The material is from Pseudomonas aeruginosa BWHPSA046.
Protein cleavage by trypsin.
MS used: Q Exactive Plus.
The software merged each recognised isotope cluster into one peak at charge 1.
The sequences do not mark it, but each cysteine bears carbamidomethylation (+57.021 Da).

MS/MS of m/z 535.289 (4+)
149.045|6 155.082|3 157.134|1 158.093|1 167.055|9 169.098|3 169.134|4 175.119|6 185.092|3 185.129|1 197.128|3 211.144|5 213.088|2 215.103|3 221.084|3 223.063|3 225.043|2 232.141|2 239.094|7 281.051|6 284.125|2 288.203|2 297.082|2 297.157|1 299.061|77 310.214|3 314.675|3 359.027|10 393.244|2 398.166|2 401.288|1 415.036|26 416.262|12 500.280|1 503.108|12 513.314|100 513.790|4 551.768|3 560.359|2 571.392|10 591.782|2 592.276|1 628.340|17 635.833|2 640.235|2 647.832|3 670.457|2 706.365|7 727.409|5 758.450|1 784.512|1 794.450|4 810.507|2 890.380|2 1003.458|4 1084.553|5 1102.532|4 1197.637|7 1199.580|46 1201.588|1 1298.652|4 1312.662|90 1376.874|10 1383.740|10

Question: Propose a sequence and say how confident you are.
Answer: IPVLHLHGSQDDVVDPALGR
Match confidence: 0.99

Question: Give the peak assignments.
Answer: 513.314 = y5; 1312.662 = b12; 628.340 = y6; 416.262 = y4; 706.365 = b13²⁺; 1197.637 = b11; 175.119 = y1; 727.409 = y7; 211.144 = b2; 169.134 = int. PV-CO; 169.098 = int. PA; 647.832 = b12-H2O²⁺; 215.103 = int. DV; 197.128 = int. PV; 185.092 = int. DP-CO; 310.214 = b3; 314.675 = y6²⁺; 232.141 = y2; 284.125 = int. DPA; 560.359 = b5; 810.507 = b7; 213.088 = int. DP; 185.129 = int. AL; 158.093 = y1-NH3; 157.134 = int. AL-CO

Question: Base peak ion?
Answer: The peak at m/z 513.314 is the ion y5, which here means the last 5 residues (PALGR), charge 1+.

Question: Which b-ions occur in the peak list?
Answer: b2, b3, b5, b7, b11, b12 and b13.